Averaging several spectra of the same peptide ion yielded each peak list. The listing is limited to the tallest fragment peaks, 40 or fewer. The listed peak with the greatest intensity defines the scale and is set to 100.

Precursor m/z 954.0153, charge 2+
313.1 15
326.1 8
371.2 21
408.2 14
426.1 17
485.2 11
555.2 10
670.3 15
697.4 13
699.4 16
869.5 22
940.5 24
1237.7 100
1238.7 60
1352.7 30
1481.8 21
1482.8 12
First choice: GPSALEDPSLAGLSGLAPVR
Confidence: 90%
Mods: none; Calculated mass: 1906.0160 Da; Share of listed intensity explained: 92%; Bond coverage: 8 of 19; Stretches of unproven order: G1-A4, P8-L10, G12-L13, S14-A17, P18-R20
Assignments: b4 (313.1), y3 (371.2), b5-H2O (408.2), b5 (426.1), b6 or y5 (555.2), b7 (670.3), y7 (699.4), y9 (869.5), y10 (940.5), y13 (1237.7), y13 iso1 (1238.7), y14 (1352.7), y15 (1481.8), y15 iso1 (1482.8)

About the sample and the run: Species of origin: Zea mays. Fragmentation used: HCD. Fragment m/z values are accurate only to about 0.5.